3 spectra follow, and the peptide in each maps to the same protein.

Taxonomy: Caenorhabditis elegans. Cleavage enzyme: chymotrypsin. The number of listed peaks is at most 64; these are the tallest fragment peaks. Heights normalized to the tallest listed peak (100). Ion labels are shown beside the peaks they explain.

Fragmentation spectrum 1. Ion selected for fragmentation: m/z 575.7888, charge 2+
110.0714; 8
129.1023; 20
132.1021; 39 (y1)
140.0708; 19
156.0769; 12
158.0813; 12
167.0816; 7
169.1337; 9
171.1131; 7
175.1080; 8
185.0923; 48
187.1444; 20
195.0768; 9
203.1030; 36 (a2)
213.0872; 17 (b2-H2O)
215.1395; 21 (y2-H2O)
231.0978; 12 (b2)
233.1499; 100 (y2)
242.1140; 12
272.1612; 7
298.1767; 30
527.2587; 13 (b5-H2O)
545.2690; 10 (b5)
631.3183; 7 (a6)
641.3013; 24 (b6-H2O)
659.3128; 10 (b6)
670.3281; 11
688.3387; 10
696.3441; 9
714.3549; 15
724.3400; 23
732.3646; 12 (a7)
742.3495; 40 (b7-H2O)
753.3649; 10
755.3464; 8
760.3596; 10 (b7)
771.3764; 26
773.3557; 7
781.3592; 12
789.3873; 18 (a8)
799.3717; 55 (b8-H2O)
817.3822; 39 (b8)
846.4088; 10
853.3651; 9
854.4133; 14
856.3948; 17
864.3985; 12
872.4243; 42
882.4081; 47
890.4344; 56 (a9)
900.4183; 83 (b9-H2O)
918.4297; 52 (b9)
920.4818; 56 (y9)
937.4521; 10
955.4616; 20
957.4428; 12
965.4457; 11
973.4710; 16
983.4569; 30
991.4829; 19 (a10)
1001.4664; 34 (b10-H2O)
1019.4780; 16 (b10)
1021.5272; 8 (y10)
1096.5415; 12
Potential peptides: {"ETGTRNTGTTL": "99%"}

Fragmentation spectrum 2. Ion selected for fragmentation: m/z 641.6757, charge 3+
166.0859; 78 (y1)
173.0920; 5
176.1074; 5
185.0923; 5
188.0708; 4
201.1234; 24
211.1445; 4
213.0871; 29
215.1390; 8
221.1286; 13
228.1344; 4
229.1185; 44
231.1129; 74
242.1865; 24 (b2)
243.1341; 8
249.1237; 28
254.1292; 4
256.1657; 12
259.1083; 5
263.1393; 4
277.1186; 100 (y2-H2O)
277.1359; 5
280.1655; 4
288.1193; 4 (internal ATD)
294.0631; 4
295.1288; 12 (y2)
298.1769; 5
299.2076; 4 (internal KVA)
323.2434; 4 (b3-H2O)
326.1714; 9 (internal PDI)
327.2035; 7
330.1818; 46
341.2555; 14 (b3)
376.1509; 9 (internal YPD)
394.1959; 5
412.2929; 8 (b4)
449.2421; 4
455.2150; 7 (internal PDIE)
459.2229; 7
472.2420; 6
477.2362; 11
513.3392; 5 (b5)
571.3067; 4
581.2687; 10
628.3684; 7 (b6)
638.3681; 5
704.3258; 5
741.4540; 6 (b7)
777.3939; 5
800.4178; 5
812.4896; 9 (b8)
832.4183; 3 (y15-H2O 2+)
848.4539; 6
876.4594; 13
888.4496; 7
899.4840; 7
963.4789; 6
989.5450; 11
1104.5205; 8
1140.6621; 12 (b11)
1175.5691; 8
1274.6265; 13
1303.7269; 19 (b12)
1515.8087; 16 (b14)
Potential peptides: {"LKVATDIAKAEYPDIEF": "99%"}

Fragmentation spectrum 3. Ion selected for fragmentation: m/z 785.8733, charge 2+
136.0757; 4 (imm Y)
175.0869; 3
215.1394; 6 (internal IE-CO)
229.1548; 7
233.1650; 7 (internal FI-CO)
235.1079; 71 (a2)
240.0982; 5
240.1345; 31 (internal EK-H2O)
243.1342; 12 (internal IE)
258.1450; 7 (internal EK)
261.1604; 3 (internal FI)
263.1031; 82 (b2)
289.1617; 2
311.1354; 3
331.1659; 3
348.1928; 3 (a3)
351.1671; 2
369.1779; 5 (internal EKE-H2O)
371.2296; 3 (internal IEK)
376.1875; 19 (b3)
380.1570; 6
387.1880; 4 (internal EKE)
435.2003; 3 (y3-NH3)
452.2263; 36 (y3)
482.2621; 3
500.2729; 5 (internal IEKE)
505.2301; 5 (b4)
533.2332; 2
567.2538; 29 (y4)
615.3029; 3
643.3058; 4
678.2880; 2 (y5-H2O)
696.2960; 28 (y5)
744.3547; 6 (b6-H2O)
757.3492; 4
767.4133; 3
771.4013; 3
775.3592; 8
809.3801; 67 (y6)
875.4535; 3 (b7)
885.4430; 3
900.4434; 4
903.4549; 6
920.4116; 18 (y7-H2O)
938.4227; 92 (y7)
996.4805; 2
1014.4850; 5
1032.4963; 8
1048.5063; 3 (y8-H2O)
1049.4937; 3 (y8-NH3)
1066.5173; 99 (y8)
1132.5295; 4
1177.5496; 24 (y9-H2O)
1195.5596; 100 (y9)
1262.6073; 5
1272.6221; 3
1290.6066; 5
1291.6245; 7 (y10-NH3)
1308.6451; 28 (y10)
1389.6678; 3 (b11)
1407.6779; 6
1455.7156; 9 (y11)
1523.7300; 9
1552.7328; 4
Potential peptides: {"DFIEKELEDRNY": "99%"}

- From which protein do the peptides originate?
  Isocitrate dehydrogenase [NAD] subunit, mitochondrial (idhg-1, Q20049).

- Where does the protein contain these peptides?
  LKVATDIAKAEYPDIEF (234-250), ETGTRNTGTTL (309-319), DFIEKELEDRNY (383-394).

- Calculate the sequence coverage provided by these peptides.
  In residues: 40 of 396, or 10%.